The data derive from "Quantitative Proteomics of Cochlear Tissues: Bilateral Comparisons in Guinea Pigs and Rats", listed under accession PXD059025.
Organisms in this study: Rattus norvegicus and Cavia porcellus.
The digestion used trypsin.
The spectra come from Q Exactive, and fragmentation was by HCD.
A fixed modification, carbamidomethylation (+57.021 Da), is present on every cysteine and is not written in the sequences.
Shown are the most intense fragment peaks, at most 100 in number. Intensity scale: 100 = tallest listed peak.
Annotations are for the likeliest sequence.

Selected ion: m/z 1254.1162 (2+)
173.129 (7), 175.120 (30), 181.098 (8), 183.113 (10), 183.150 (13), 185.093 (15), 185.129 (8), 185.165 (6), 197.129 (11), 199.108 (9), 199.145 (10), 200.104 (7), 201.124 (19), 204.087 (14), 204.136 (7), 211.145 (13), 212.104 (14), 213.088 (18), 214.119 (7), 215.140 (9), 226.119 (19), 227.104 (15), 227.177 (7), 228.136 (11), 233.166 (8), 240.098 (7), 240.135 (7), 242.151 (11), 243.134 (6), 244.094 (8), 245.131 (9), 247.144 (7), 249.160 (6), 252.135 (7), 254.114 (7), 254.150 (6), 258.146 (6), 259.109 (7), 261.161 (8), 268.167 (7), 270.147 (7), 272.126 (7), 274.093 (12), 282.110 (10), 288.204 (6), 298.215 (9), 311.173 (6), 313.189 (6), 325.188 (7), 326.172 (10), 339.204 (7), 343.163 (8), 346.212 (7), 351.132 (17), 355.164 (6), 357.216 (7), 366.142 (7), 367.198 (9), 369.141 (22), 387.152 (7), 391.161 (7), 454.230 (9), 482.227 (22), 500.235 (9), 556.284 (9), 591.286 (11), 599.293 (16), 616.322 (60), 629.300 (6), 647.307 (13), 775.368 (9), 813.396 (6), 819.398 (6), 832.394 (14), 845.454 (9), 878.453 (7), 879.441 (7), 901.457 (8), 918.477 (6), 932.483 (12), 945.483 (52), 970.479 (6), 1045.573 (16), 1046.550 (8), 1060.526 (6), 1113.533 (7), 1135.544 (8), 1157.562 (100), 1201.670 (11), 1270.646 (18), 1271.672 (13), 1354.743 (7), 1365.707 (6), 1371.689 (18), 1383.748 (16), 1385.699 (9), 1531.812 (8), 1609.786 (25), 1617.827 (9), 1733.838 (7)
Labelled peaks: {"1157.562": "y10", "616.322": "y5", "945.483": "y8", "175.120": "y1", "369.141": "b4-H2O", "482.227": "b5-H2O", "1270.646": "y11", "213.088": "b2", "599.293": "y5-NH3", "185.093": "a2", "832.394": "y7", "647.307": "b6", "326.172": "internal IPD", "282.110": "b3-H2O", "775.368": "b7", "1617.827": "y14", "500.235": "b5", "387.152": "b4", "272.126": "a3", "391.161": "internal FQD", "629.300": "b6-H2O"}
Possible identities:
1) DPSSIFQDSFLIPDISEPGTWR (confidence 99%)
Molecular formula: C114H167N27O37 | Theoretical neutral mass: 2506.2016 Da | Precursor mass error: +6.5 ppm | Matched intensity: 38% | Bond coverage: 12 of 21 | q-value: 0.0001 | Species: Cavia porcellus | Precursor neutral mass: 2506.218 Da